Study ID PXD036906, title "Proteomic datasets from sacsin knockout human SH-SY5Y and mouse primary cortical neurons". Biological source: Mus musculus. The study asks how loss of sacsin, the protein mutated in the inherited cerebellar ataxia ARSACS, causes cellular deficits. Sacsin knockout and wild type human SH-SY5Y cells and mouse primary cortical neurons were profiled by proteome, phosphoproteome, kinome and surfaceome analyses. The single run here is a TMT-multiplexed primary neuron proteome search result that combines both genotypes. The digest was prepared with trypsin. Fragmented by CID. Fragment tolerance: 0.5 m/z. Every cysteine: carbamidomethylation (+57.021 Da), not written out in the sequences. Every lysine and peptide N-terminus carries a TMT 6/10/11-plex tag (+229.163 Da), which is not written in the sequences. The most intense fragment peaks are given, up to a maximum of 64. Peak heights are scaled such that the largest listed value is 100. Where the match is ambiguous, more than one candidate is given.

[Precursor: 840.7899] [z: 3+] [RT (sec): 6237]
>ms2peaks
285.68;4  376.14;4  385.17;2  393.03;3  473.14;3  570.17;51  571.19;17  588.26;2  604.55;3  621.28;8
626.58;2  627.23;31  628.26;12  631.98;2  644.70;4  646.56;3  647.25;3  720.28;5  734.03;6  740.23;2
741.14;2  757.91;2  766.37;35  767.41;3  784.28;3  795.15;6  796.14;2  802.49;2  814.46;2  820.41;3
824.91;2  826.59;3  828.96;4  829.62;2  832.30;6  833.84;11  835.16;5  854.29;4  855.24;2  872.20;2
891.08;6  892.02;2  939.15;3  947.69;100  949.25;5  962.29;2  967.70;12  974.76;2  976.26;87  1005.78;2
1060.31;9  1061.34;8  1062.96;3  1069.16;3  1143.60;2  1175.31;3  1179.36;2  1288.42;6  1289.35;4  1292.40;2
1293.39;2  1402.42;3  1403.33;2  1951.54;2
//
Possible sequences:
1. ADSEYPTWLFQVNLGPPK, 99%
Formula: C113[13C]8H180N24[15N]2O32
Precursor mass error: +0.5 ppm
Matched intensity: 67%
Bonds covered: 11 of 17
From protein: Large ribosomal subunit protein mL54 (Mrpl54, Q9CPW3)
Organism: Mus musculus
Order not fixed by the main ion series: A1-Y5, P6-W8
Explained peaks:
y3++ 285.68
y1 376.14
y2 473.14
y3 570.17
y3 isotope 571.19
y4 627.23
y4 isotope 628.26
b9++ 646.56
b10++ 720.28
y5 740.23
b11++ 784.28
b5 795.15
b5 isotope 796.14
b12-H2O++ 824.91
b12++ 833.84
b14++ 947.69
b15-NH3++ 967.70
b15++ 976.26
b8 1179.36
b9 1292.40
b9 isotope 1293.39